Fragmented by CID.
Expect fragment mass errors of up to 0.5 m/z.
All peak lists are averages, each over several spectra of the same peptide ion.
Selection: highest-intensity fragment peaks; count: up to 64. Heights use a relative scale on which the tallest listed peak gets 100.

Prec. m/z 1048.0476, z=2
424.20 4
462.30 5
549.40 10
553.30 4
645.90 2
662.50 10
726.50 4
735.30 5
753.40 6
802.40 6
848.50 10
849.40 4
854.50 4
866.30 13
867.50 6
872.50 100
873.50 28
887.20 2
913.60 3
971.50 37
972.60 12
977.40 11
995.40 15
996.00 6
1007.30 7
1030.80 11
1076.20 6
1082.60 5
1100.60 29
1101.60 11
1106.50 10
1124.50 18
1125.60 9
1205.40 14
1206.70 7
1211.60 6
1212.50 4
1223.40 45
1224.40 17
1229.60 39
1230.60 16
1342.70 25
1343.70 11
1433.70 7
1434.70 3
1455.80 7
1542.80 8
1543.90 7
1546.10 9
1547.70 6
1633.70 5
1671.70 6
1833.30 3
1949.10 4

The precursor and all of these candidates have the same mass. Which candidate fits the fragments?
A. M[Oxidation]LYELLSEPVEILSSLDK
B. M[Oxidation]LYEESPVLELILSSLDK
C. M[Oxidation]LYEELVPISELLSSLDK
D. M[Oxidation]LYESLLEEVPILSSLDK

D

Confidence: 0.99
Interpreted peaks: 462.30 y4 | 549.40 y5 +S | 662.50 y6 +L | 872.50 y8 +PI | 971.50 y9 +V | 1100.60 y10 +E | 1229.60 y11 +E | 1342.70 y12 +L | 1455.80 y13 +L | 1542.80 y14 +S | 424.20 b3 +M[Oxidation]LY | 553.30 b4 +E | 753.40 b6 +SL | 866.30 b7 +L | 995.40 b8 +E | 1124.50 b9 +E | 1223.40 b10 +V | 1433.70 b12 +PI | 1633.70 b14 +LS | 1949.10 b17 +SLD | 854.50 y8-H2O | 1082.60 y10-H2O | 1211.60 y11-H2O | 735.30 b6-H2O | 848.50 b7-H2O | 977.40 b8-H2O | 1106.50 b9-H2O | 1205.40 b10-H2O | 873.50 y8 13C | 972.60 y9 13C | 1101.60 y10 13C | 1125.60 b9 13C | 1224.40 b10 13C | 1230.60 y11 13C | 1343.70 y12 13C | 1434.70 b12 13C | 1543.90 y14 13C